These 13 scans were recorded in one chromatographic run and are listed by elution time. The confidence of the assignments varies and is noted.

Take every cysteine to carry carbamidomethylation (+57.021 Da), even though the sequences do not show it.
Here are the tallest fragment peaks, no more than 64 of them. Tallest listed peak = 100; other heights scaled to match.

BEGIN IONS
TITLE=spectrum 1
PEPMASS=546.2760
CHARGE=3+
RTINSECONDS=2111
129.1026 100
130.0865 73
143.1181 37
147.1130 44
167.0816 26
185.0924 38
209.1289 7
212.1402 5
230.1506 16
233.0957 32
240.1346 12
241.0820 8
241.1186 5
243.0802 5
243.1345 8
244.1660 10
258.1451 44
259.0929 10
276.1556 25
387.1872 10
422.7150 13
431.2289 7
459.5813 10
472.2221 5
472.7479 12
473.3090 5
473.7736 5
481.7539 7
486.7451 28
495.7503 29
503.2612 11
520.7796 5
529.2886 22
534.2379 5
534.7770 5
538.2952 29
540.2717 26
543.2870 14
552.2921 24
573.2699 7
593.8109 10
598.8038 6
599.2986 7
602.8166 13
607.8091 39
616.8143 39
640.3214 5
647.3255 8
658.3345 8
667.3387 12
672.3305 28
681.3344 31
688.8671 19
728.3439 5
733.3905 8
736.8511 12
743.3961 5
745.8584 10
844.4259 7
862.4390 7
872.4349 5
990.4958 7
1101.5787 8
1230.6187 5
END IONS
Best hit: EMTKTK[+14.0157]EQLEEEK, probability 70%; or EMTKTKE[+14.0157]QLEEEK, probability 20%
Peak identities (best match): y(1)-H2O 129.10, y(1)-NH3 130.09, y(1) 147.11, y(2)-H2O 258.15, b(10)-H2O++ 607.81, b(10)++ 616.81, a(2) 233.10, b(11)++ 681.33, b(8)++ 495.75, b(8)-H2O++ 486.75, b(11)-H2O++ 672.33, prec-H2O+++ 540.27, y(2) 276.16, b(9)++ 552.29, y(11)++ 688.87, int TK 230.15, b(9)-H2O++ 543.29, b(7)-H2O++ 422.72, b(12)-H2O++ 736.85, y(12)+++ 503.26, int EE 259.09, int TK[+14.0157] 244.17, y(3)-H2O 387.19, y(11)+++ 459.58, b(12)++ 745.86, int EE-H2O 241.08, y(5) 647.33, b(6) 733.39, int LE 243.13, b(5)-H2O 573.27, b(7) 862.44, b(8) 990.50, b(7)-H2O 844.43, b(2)-H2O 243.08, b(4)-H2O 472.22, int TK-H2O 212.14, int TKTK[+14.0157] 473.31, y(4) 534.24

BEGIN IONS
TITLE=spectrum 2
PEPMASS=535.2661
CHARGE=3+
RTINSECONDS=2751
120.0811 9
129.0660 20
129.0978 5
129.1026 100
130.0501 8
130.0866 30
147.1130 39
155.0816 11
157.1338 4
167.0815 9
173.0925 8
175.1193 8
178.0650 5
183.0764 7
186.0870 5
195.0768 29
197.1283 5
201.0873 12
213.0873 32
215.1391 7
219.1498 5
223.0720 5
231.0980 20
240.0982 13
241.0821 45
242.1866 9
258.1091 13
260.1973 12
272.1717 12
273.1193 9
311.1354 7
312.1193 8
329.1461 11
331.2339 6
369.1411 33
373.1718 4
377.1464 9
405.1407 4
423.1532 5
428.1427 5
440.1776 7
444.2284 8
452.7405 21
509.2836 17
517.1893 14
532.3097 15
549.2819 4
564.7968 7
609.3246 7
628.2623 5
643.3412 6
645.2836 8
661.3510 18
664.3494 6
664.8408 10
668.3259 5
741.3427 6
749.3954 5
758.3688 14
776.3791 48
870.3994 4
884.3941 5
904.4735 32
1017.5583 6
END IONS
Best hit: no confident match

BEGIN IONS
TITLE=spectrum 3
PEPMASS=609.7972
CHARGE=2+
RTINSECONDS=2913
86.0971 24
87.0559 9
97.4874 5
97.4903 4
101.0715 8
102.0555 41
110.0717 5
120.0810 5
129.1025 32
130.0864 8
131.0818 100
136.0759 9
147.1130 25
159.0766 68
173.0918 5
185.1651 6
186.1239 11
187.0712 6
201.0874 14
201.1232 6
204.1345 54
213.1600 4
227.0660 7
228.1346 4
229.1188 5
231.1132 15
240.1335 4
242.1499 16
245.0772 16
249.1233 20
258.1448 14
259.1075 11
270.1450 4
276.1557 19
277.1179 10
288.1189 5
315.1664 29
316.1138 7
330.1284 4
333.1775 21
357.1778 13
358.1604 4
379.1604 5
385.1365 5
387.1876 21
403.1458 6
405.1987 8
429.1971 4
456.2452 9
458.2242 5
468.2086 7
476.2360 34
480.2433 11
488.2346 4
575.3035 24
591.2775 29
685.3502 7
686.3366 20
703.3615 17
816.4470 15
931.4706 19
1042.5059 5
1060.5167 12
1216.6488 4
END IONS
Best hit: unassigned

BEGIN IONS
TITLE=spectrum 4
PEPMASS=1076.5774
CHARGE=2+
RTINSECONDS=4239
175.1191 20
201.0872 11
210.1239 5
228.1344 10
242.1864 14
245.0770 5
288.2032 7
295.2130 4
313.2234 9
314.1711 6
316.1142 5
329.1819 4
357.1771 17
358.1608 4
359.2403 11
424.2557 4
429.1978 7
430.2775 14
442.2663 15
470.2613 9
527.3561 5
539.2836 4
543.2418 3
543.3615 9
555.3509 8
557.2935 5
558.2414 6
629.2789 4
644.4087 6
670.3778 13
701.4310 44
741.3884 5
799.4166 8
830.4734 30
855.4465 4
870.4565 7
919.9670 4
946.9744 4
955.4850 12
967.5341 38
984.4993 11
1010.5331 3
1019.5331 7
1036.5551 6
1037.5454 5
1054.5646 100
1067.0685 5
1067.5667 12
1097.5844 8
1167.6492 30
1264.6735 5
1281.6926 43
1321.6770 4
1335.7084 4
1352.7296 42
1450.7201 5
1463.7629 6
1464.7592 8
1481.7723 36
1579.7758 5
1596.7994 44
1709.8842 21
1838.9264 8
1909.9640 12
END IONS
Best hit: LKAELEESNIGHEGTLAALR selected as M+1, probability 98%
Peak identities: y(7) 701.43, y(15) 1596.80, y(9) 967.53, y(8) 830.47, y(16) 1709.88, y(1) 175.12, b(4) 442.27, b(2) 242.19, y(4) 430.28, y(18) 1909.96, y(18)++ 955.49, prec-NH3++ 1067.57, y(3) 359.24, int AE 201.09, int NI 228.13, b(3) 313.22, y(5) 543.36, y(17) 1838.93, b(5) 555.35, y(2) 288.20, y(19)++ 1019.53, int AEL 314.17, y(6) 644.41, a(5) 527.36, y(15)-NH3 1579.78, b(13) 1450.72, prec-H2O++ 1067.07, y(17)++ 919.97, y(16)++ 855.45, b(12) 1321.68, b(3)-H2O 295.21, b(4)-H2O 424.26, int KAE 329.18, y(18)-NH3++ 946.97, y(19)-H2O++ 1010.53

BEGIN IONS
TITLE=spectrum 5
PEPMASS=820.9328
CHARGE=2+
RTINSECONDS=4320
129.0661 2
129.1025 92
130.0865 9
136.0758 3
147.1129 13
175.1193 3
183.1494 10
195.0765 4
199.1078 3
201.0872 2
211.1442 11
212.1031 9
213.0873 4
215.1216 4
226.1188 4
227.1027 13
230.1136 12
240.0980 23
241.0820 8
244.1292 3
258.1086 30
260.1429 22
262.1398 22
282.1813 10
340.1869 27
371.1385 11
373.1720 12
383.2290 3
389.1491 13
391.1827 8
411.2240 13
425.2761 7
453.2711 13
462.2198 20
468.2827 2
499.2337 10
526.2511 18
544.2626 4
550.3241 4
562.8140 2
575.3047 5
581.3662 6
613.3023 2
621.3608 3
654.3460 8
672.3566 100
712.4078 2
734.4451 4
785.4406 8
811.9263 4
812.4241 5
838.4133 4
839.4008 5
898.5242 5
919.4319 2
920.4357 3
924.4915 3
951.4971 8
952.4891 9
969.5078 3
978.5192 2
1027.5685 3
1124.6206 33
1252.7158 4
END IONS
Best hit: unknown

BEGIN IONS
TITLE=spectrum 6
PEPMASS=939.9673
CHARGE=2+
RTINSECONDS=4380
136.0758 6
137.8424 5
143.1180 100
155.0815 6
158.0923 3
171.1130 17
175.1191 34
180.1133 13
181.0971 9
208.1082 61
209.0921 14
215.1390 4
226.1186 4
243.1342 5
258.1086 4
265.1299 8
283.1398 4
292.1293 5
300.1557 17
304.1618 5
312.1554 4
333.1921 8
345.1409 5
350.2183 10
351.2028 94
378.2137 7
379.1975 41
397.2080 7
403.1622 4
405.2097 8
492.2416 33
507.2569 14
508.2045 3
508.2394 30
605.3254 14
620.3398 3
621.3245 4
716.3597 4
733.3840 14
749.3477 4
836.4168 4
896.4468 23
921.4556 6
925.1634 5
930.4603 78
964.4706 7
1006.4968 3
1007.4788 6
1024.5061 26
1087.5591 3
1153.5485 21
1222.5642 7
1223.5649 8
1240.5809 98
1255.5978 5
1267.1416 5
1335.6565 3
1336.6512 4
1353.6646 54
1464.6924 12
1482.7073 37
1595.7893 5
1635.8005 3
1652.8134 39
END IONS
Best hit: QPGIEISEQYQISTER selected as M+1, probability 99%
Peak identities: int GI-CO 143.12, y(10) 1240.58, prec-H2O++ 930.46, b(2)-H2O 208.11, y(11) 1353.66, b(4)-NH3 379.20, y(14) 1652.81, y(12) 1482.71, y(1) 175.12, y(4) 492.24, b(5)-NH3 508.24, y(8) 1024.51, y(7) 896.45, y(9) 1153.55, int GI 171.11, int GIE 300.16, y(6) 733.38, y(5) 605.33, b(5)-H2O 507.26, b(2)-NH3 209.09, y(12)-H2O 1464.69, y(10)-NH3 1223.56, b(3)-H2O 265.13, y(3) 405.21, b(4)-H2O 378.21, b(9)-H2O 964.47, int PGIE 397.21, y(10)-H2O 1222.56, y(8)-NH3 1007.48, imm Y 136.08, int PG 155.08, y(2) 304.16, int IE 243.13, y(13) 1595.79, int SEQ 345.14, b(11)-H2O 1255.60, int QY 292.13, int IE-CO 215.14, int EQ 258.11, b(2) 226.12, y(11)-H2O iso1 1336.65, y(6)-NH3 716.36, b(8)-H2O 836.42, b(3) 283.14, b(6)-NH3 621.32, b(6)-H2O 620.34, y(8)-H2O 1006.50, int SEQY 508.20, y(1)-NH3 158.09, y(14)-NH3 1635.80, y(11)-H2O 1335.66

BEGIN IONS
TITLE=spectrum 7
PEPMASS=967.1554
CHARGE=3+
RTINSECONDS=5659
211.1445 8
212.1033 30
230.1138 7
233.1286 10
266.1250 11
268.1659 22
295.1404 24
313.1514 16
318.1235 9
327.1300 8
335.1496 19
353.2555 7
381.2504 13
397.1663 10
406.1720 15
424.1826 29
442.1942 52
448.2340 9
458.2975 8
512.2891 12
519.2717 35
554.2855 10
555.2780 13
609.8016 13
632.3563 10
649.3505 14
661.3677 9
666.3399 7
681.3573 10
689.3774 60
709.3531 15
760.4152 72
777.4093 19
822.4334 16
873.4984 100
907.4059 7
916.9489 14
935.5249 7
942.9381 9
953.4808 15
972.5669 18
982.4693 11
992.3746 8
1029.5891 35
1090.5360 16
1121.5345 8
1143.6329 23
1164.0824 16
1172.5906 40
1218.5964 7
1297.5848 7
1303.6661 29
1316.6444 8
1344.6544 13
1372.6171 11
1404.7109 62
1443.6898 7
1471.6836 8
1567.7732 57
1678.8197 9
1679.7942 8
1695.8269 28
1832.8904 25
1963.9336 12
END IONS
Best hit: QPGGVEAGLVMHQYQCNGVLAGIAICR selected as M+1, probability 85%
Peak identities: y(8) 873.50, y(7) 760.42, y(6) 689.38, y(10) 1029.59, y(4) 519.27, int PGG 212.10, y(12) 1303.67, y(11) 1143.63, y(2) 335.15, y(9) 972.57, int MHQ 397.17, y(5) 632.36, y(3) 448.23, y(2)-NH3 318.12

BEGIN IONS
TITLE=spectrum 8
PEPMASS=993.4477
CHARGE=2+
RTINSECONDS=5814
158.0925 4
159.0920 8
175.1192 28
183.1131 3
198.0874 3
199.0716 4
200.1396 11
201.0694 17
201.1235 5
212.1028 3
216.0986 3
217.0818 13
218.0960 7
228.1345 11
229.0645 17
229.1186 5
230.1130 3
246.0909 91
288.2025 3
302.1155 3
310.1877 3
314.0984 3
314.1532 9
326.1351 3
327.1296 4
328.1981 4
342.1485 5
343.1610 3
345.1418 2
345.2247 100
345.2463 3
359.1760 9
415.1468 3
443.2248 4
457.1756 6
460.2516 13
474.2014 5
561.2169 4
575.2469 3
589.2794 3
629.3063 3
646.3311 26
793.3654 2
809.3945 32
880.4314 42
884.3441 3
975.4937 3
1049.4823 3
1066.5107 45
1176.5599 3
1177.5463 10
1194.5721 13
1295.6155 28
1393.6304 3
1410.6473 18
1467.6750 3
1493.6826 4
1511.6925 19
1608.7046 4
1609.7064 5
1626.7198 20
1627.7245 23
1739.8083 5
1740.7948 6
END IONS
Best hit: MNIDTDTQWAYWDGLR selected as M+1, probability 99%
Peak identities: y(3) 345.22, b(2) 246.09, y(8) 1066.51, y(7) 880.43, y(6) 809.39, y(10) 1295.62, y(1) 175.12, y(5) 646.33, y(13) iso1 1627.72, y(13) 1626.72, y(12) 1511.69, y(11) 1410.65, b(2)-NH3 229.06, y(9) 1194.57, int DT 217.08, y(4) 460.25, int NI 228.13, int NI-CO 200.14, y(9)-NH3 1177.55, b(3) 359.18, imm W 159.09, a(2) 218.10, b(4)-NH3 457.18, int ID 229.12, int ID-CO 201.12, b(4) 474.20, y(14) 1739.81, y(13)-NH3 1609.71, b(3)-NH3 342.15, int DT-H2O 199.07, y(3)-NH3 328.20, y(13)-H2O 1608.70, y(4)-NH3 443.22, y(1)-NH3 158.09, int DTQ-H2O 327.13, y(12)-H2O 1493.68, b(5) 575.25, y(2) 288.20, int TQ-H2O 212.10, y(5)-NH3 629.31, y(11)-NH3 1393.63, int NID 343.16, y(9)-H2O 1176.56, int TQ 230.11, y(9)-NH3++ 589.28, int WD 302.12, y(8)-NH3 1049.48, int DTQ 345.14

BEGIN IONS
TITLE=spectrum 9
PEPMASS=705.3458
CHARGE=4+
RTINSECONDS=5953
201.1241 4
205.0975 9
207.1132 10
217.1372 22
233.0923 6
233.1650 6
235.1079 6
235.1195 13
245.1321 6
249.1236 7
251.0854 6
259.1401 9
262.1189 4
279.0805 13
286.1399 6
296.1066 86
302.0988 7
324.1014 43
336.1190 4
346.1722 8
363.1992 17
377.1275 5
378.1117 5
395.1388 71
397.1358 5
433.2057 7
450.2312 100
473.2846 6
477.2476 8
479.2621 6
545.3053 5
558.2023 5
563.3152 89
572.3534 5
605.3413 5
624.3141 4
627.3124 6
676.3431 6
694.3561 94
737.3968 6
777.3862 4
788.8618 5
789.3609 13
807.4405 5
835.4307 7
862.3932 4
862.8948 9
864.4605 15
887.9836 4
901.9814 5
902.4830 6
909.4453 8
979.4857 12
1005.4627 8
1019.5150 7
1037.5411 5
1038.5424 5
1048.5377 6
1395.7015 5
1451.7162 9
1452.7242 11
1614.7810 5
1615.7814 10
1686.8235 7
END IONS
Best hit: CYAYGDELKPHIEFLDGIMLSSTR selected as M+3, probability 99%
Peak identities: y(4) 450.23, y(6) 694.36, y(5) 563.32, a(2) 296.11, b(3) 395.14, b(2) 324.10, int IM-CO 217.14, y(3) 363.20, y(8) 864.46, int PH 235.12, b(13)++ iso1 789.36, y(9) 979.49, int YA-CO 207.11, y(2)-NH3 259.14, b(14)++ iso1 862.89, int PHIE 477.25, y(3)-NH3 346.17, y(4)-NH3 433.21, int GDE 302.10, int PHIEFL 737.40, int LDG 286.14, y(6)-H2O 676.34, int YA 235.11, int IM 245.13, b(13)++ 788.86, y(7) 807.44, y(5)-H2O 545.31, b(3)-H2O 377.13, b(4) 558.20, int YGD 336.12, b(14)++ 862.39, int PHIEF 624.31, int LS 201.12

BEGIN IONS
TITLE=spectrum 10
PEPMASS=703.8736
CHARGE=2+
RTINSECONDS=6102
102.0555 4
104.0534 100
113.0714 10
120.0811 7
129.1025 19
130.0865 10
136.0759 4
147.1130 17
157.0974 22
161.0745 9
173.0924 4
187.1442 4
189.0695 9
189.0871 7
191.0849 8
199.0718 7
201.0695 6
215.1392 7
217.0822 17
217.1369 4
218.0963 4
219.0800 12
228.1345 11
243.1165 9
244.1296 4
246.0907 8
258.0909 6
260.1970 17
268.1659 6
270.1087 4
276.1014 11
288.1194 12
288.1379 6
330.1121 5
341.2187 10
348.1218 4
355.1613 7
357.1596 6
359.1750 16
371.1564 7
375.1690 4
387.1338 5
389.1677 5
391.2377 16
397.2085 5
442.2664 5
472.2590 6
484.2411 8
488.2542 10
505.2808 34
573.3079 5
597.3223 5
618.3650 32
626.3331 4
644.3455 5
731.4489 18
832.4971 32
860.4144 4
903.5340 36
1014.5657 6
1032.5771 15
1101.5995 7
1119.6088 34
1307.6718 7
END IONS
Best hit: no confident match

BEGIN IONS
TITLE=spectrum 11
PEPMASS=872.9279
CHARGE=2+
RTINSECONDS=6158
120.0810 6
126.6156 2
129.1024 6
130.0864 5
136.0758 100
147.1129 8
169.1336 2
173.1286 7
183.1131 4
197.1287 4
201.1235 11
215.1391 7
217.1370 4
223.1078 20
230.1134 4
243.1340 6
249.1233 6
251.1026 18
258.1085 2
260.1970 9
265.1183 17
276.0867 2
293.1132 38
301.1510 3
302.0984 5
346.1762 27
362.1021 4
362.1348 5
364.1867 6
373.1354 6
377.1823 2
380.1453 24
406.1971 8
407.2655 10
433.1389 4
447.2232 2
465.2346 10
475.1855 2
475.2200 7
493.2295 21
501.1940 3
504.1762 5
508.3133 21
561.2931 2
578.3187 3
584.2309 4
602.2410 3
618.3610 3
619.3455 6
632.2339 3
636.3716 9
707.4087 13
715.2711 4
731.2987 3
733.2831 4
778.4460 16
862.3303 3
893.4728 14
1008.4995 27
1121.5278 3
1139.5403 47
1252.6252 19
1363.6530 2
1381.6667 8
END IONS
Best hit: no peptide assigned

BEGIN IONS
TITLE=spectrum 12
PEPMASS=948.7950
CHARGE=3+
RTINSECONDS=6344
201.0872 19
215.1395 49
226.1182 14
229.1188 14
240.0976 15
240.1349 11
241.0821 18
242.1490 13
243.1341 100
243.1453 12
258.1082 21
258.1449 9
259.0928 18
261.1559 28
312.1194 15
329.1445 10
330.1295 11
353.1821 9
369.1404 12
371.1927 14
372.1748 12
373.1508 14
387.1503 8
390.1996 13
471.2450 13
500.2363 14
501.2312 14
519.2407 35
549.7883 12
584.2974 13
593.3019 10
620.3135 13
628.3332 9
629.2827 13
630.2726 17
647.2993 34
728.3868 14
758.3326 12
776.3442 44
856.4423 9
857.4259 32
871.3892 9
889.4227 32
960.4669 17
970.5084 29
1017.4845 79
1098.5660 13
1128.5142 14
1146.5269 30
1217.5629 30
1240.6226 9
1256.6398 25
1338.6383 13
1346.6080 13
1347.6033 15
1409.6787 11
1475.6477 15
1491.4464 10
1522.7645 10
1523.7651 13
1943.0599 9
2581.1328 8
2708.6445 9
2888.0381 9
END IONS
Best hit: LEVEKEELQAALEEAEAALEQEENK selected as M+2, probability 90%
Peak identities: b(2) 243.13, a(2) 215.14, y(6) 776.34, y(4) 519.24, y(5) 647.30, b(7) 857.43, y(7) 889.42, b(8) 970.51, y(2) 261.16, int EQ 258.11, int EA 201.09, int EE-H2O 241.08, int EE 259.09, y(8) 960.47, y(5)-NH3 630.27, int EEA-H2O 312.12, int EQ-H2O 240.10, int ELQ 371.19, b(6) 728.39, y(4)-H2O 501.23, int EV 229.12, int EELQ 500.24, y(3) 390.20, b(9) 1098.57, int LQ 242.15, b(4) 471.25, y(5)-H2O 629.28, b(9)++ 549.79, int EQE-H2O 369.14, int EEL 372.17, y(6)-H2O 758.33, y(2)-H2O 243.15, int EEA 330.13, int EK-H2O 240.13, int EK 258.14, int ELQ-H2O 353.18, int EQE 387.15

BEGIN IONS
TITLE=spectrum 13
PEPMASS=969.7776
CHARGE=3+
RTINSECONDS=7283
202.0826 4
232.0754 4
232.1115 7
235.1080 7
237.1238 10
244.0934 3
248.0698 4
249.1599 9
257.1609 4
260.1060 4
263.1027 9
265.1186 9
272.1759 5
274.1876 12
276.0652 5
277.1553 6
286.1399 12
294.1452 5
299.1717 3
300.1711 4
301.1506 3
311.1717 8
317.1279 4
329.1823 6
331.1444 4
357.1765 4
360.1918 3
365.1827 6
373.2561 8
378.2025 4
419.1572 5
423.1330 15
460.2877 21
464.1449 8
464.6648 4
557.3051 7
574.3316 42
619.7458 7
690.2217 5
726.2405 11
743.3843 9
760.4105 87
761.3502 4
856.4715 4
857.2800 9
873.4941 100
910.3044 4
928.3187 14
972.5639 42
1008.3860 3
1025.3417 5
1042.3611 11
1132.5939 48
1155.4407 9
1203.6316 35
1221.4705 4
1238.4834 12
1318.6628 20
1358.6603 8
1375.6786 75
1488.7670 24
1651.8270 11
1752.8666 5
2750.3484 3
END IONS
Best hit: FDCADDMAGLTYLNDACVLWNSVVR selected as M+2, probability 98%
Peak identities: y(7) 873.49, y(6) 760.41, y(9) 1132.59, y(8) 972.56, y(5) 574.33, y(10) 1203.63, y(4) 460.29, y(11) 1318.66, b(3) 423.13, y(2) 274.19, int TY-CO 237.12, y(6)-NH3 743.38, int YL-CO 249.16, b(2) 263.10, int TY 265.12, y(3) 373.26, a(2) 235.11, int CV-CO 232.11, y(5)-NH3 557.31, int YL 277.16, int LW-CO 272.18, int DC 276.07, int CV 260.11, y(7)-NH3 856.47, int LW 300.17, y(2)-NH3 257.16, int CA 232.08, int NS 202.08, int ACV 331.14, int DC-CO 248.07, int LTY 378.20, int NSV 301.15, int LTY-H2O 360.19

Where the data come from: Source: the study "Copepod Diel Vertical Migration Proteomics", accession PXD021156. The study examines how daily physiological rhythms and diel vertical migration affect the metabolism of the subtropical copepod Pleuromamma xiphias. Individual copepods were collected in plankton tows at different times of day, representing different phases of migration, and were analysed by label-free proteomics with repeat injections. For digestion, trypsin was used. MS/MS on Q Exactive, fragmentation by HCD.